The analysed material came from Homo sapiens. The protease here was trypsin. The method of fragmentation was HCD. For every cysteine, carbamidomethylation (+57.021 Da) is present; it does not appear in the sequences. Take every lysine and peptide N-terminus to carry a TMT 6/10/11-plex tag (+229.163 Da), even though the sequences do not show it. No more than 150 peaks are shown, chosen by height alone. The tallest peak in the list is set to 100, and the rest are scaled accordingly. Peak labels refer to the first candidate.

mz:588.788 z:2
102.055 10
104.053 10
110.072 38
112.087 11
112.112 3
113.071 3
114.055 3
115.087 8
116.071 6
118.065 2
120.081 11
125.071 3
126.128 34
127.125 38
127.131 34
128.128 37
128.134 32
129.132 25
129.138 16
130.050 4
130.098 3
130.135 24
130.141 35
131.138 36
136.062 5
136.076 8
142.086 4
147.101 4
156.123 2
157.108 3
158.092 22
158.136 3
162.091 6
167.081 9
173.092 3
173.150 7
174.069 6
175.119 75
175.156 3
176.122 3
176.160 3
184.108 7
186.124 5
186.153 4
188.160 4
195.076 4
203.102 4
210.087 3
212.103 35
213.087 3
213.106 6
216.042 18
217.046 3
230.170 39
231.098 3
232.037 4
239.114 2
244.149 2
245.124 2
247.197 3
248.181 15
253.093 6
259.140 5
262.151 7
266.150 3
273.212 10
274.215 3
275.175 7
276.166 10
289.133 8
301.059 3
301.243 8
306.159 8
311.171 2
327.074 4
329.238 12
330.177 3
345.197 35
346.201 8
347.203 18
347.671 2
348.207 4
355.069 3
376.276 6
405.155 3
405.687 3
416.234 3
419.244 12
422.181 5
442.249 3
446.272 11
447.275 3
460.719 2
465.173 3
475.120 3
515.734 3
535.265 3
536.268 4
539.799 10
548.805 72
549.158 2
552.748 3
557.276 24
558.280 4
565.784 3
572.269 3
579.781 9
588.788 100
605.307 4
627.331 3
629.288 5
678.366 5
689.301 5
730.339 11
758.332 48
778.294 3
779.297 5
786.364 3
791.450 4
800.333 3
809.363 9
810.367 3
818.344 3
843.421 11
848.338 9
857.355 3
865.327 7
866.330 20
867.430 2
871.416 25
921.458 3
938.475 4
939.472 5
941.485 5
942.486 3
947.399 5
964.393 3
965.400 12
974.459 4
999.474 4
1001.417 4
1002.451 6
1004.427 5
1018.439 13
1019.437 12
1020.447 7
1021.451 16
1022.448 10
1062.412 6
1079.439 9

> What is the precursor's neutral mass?
First m/z − 1.00728, then × 2: 1175.561 Da.

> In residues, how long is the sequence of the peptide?
Residue count: 7.

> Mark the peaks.
175.119  y1
306.159  y2
419.244  y3
605.307  y5
848.338  y6
329.238  b1
572.269  b2
629.288  b3
758.332  b4
871.416  b5
1002.451  b6
157.108  y1-H2O
158.092  y1-NH3
289.133  y2-NH3
301.243  a1
730.339  a4
843.421  a5
974.459  a6
539.799  precursor-H3PO4 2+
579.781  precursor-H2O 2+
588.788  precursor 2+
102.055  E immonium
104.053  M immonium
112.087  R-NH3 immonium
136.076  Y immonium
216.042  Y(ph) immonium
230.170  tag ion
126.128  reporter
127.125  reporter
127.131  reporter
128.128  reporter
128.134  reporter
129.132  reporter
129.138  reporter
130.135  reporter
130.141  reporter
131.138  reporter
176.122  y1 iso1
217.046  Y(ph) immonium iso1

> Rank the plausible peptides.
1) VY(+79.97)GELMR: 0.99

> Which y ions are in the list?
y1, y2, y3, y5 and y6.

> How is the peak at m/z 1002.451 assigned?
Identity of m/z 1002.451: b6 - the first 6 residues (VYGELM), charge 1+.

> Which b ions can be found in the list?
b1, b2, b3, b4, b5 and b6.

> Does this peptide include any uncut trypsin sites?
Zero missed sites.